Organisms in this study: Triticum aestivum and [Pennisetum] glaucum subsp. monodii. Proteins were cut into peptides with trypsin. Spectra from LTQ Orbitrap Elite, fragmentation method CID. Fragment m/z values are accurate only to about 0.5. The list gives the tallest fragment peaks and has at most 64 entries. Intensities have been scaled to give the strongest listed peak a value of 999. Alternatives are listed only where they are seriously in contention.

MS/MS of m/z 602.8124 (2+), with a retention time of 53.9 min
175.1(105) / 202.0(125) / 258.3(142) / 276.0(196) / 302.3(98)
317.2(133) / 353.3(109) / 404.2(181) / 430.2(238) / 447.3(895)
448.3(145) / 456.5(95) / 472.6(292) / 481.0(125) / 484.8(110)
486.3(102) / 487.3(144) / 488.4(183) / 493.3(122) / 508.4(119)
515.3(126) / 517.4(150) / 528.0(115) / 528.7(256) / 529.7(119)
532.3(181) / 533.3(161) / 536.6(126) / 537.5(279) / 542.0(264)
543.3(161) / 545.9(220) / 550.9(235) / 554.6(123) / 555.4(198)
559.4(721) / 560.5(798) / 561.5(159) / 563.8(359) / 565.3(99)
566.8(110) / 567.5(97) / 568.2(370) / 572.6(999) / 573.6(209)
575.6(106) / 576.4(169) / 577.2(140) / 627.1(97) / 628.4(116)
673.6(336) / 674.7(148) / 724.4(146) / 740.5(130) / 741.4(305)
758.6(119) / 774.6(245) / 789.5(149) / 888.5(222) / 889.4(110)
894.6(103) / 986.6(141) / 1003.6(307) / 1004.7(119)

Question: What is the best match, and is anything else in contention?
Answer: NSDNTLIK(carb)EK
Match confidence: strong

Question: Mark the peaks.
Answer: 202.0 = b2 | 317.2 = b3 | 430.2 = y3-17 | 447.3 = y3 | 448.3 = y3 isotope | 515.3 = b5-17 | 532.3 = b5 | 545.9 = y9^2 | 560.5 = y4 | 561.5 = y4 isotope | 673.6 = y5 | 674.7 = y5 isotope | 740.5 = b7-18 | 741.4 = b7-17 | 758.6 = b7 | 774.6 = y6 | 888.5 = y7 | 889.4 = y7 isotope | 1003.6 = y8 | 1004.7 = y8 isotope